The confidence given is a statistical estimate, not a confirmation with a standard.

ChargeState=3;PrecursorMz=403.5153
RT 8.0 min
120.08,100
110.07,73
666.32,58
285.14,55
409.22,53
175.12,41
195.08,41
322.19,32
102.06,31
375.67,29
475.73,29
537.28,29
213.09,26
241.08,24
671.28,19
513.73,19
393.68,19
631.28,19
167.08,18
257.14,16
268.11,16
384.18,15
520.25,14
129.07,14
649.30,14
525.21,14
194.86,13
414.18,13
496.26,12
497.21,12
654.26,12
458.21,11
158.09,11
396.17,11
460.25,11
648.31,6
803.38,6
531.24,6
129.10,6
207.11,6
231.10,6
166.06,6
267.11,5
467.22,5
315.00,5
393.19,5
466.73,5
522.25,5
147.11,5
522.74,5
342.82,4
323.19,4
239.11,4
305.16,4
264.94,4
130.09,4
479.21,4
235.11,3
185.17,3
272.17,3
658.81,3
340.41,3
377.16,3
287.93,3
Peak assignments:
- y1 +R, 175.12
- y2 +F, 322.19
- y3 +S, 409.22
- y4 +Q, 537.28
- y5 +E, 666.32
- y6 +H, 803.38
- y7^2 +F, 475.73
- y1-NH3, 158.09
- y2-NH3, 305.16
- y4-NH3, 520.25
- y5-H2O, 648.31
- y5-NH3, 649.30
- y6-H2O^2, 393.19
- y6-NH3^2, 393.68
- y7-H2O^2, 466.73
- y7-NH3^2, 467.22
- y8-H2O^2, 531.24
- b2-H2O, 241.08
- b4-H2O, 525.21
- b5-H2O, 654.26
- a1, 102.06
- a2, 231.10
- int SF-CO, 207.11
- int SF, 235.11
- int HE-CO, 239.11
- int FH-CO, 257.14
- int HE, 267.11
- int FH, 285.14
- int EFH-H2O, 396.17
- int EFH, 414.18
- imm H, 110.07
- imm F, 120.08
First choice: EEFHEQSFR (99%)
Modified residues: none
Bond coverage: 7 of 8
Order taken from the database: none

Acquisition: The specimen is from Homo sapiens. Digest: trypsin. Tandem mass spectra were obtained by HCD.